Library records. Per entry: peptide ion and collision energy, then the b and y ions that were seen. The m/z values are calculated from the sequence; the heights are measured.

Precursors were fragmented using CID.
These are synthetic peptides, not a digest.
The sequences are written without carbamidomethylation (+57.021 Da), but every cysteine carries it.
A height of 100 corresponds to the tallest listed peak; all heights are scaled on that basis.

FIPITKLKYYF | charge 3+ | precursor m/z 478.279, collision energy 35
261.160	7	b2
586.839	100	y9 2+

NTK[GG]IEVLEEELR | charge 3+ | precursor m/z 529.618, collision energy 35
175.119	14	y1
216.098	12	b2
273.648	3	y4 2+
286.164	4	b4 2+
288.203	20	y2
338.169	15	y5 2+
350.685	4	b5 2+
394.711	44	y6 2+
400.219	18	b6 2+
417.246	29	y3
444.245	19	y7 2+
456.761	45	b7 2+
458.236	24	b3
508.767	17	y8 2+
521.282	54	b8 2+
546.288	67	y4
565.309	25	y9 2+
571.320	17	b4
585.804	20	b9 2+
650.325	8	b10 2+
675.331	100	y5
686.378	57	y10 2+
700.362	24	b5
706.867	13	b11 2+
736.901	21	y11 2+
788.415	30	y6
799.431	22	b6
887.483	6	y7
912.515	12	b7

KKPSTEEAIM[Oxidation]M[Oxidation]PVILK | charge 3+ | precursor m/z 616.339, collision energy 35
257.197	5	b2
260.197	21	y2
336.190	3	b6 2+
354.250	3	b3
358.722	4	y6 2+
373.281	18	y3
400.711	7	b7 2+
432.240	37	y7 2+
436.230	36	b8 2+
441.282	3	b4
472.349	4	y4
488.782	22	y8 2+
492.772	71	b9 2+
524.301	21	y9 2+
542.330	7	b5
566.289	57	b10 2+
569.402	53	y5
588.822	26	y10 2+
639.807	33	b11 2+
653.343	3	y11 2+
671.372	9	b6
688.333	3	b12 2+
703.867	3	y12 2+
716.438	45	y6
737.868	41	b13 2+
747.383	3	y13 2+
794.410	100	b14 2+
795.909	33	y14 2+
800.415	21	b7
850.952	97	b15 2+
859.957	14	y15 2+
863.473	99	y7
871.452	33	b8
976.557	20	y8
984.536	20	b9
1047.594	4	y9
1176.637	1	y10

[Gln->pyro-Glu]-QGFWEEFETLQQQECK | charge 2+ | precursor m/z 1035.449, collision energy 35
307.143	4	y2
316.129	3	b3
436.186	10	y3
502.208	20	b4
564.245	21	y4
631.251	19	b5
692.303	38	y5
760.294	33	b6
784.849	10	y12 2+
820.362	100	y6
877.888	11	y13 2+
907.362	25	b7
933.446	30	y7
951.422	2	y14 2+
979.933	2	y15 2+
1137.452	19	b9
1163.536	33	y9
1250.536	14	b10
1310.604	26	y10
1378.595	2	b11
1439.647	13	y11
1506.654	9	b12
1568.690	5	y12
1634.712	9	b13
1763.755	7	b14
1923.785	1	b15

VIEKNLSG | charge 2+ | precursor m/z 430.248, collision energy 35
163.071	4	y2
213.160	36	b2
342.202	4	b3
349.216	2	b6 2+
380.714	6	y7 2+
392.732	31	b7 2+
518.293	10	y5
647.336	100	y6
697.424	10	b6
760.420	4	y7